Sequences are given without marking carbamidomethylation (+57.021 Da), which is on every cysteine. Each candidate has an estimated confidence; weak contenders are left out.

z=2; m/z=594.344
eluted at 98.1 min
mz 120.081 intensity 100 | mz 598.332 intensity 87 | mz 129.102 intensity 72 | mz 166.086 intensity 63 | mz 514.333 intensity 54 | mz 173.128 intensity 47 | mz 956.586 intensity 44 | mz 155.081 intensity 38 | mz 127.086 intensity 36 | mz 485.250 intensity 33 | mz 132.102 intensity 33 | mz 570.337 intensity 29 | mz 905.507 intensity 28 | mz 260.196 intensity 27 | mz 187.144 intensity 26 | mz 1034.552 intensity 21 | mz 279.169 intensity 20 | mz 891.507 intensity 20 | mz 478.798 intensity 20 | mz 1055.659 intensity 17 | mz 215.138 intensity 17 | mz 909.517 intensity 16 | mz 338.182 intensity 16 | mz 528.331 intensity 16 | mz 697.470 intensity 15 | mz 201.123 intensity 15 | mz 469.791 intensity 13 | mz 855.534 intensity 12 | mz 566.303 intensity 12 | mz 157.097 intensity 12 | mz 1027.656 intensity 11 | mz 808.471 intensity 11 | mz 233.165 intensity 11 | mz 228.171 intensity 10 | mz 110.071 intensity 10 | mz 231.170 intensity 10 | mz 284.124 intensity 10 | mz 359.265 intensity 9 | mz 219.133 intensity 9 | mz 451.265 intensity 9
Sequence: FLSHIPITLF (prob. 99%)
PTMs: none; Chemical formula: C60H90N12O13; Share of listed intensity explained: 40%; Bond coverage: 5 of 9; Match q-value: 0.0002; Protein match: Sigma intracellular receptor 2 (TMEM97, Q5BJF2); Organism: Homo sapiens; Order taken from the database: F1-H4, P6-I7
Annotated peaks: 120.081 [imm(F)] | 598.332 [b5] | 166.086 [y1] | 485.250 [b4] | 570.337 [a5] | 279.169 [y2] | 891.507 [b8-H2O] | 909.517 [b8] | 338.182 [internal LSH] | 808.471 [b7] | 233.165 [a2] | 110.071 [imm(H)] | 451.265 [internal LSHI]

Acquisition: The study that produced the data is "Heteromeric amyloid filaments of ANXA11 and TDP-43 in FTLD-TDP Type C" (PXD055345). organism=Homo sapiens. Sample details: material: prefrontal cortex, sarkosyl-insoluble filament extract; clinical group: FTLD-TDP type C; extract: sarkosyl-insoluble, chymotrypsin digest; fraction: 4. Proteins were digested with chymotrypsin. Precursors were fragmented using HCD; instrument: Q Exactive Plus.